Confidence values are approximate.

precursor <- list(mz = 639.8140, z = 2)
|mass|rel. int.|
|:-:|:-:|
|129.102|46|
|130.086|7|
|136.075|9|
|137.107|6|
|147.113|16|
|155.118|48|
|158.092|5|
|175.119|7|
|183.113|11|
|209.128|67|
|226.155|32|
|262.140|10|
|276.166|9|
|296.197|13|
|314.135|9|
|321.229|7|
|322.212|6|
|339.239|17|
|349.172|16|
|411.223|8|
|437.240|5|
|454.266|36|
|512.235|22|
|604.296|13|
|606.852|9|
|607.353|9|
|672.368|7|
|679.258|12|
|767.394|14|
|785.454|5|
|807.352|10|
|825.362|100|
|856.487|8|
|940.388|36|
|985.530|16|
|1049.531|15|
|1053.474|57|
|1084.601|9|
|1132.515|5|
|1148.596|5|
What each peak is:
mz,ion
147.113,y1
262.140,y2
349.172,y3
512.235,y4
314.135,y5^2+
825.362,y7
940.388,y8
1053.474,y9
226.155,b2
339.239,b3
454.266,b4
276.166,b5^2+
767.394,b7
1132.515,b10
129.102,y1-H2O
130.086,y1-NH3
807.352,y7-H2O
209.128,b2-NH3
321.229,b3-H2O
322.212,b3-NH3
437.240,b4-NH3
679.258,internal PTDYSD
136.075,imm(Y)
Possible identities:
1. [Delta:H(2)C(2)]-AKLDPTDYSDK | fairly confident
PTMs: an acetaldehyde adduct on the N-terminus; Calculated monoisotopic mass: 1277.6139 Da; Precursor mass error: -0.4 ppm; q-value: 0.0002; Source protein: Fimbrillin family protein (CLI71_02065, A0A2A6EHP1); Measured neutral mass: 1277.613 Da

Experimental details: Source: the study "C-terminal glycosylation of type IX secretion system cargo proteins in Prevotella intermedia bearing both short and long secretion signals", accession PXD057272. The sample was sourced from Prevotella intermedia ATCC 25611 = DSM 20706. Conditions of this sample: strain: ATCC 25611; medium: brain-heart infusion and tryptic soy broth with hemin, vitamin K and cysteine; time: 24 h growth. Cleaved with trypsin. Instrument | Orbitrap Fusion Lumos.